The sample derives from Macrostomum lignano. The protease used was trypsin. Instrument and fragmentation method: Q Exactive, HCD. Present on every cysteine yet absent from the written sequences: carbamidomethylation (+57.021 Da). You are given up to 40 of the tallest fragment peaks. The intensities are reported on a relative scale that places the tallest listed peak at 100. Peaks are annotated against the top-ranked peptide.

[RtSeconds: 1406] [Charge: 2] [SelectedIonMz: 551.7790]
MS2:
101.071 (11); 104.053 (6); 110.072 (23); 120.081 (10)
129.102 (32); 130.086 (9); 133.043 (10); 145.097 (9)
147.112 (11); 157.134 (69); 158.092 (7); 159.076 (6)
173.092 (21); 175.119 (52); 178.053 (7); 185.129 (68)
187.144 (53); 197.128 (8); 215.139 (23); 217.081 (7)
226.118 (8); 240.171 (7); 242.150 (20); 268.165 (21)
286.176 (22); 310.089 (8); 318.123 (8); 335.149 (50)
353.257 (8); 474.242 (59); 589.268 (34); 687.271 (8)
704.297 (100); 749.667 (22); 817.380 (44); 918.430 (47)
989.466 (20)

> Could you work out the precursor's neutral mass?
Subtract 1.00728 from the m/z and multiply the result by 2: 1101.543 Da.

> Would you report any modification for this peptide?
The answer is no.

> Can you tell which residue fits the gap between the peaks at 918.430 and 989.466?
Observed 71.036, residue mass 71.037, matched to alanine (A).

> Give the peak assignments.
- immonium Q, 101.071
- int. AT-CO, 145.097
- a2, 157.134
- y1-NH3, 158.092
- int. AT, 173.092
- y1, 175.119
- b2, 185.129
- int. TL-CO, 187.144
- int. TL-H2O, 197.128
- int. TL, 215.139
- b3-H2O, 268.165
- b3, 286.176
- y4, 474.242
- y5, 589.268
- y6-NH3, 687.271
- y6, 704.297
- y7, 817.380
- y8, 918.430
- y9, 989.466

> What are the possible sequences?
  LATLDDNGQR (confidence 99%)

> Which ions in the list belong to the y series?
y1, y4, y5, y6, y7, y8 and y9.

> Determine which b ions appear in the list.
b2 and b3.

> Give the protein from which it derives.
Spectrin beta chain (BOX15_Mlig013263g1, A0A267FG89), residues 1229 to 1238; it is shared, with other genes numbering 5.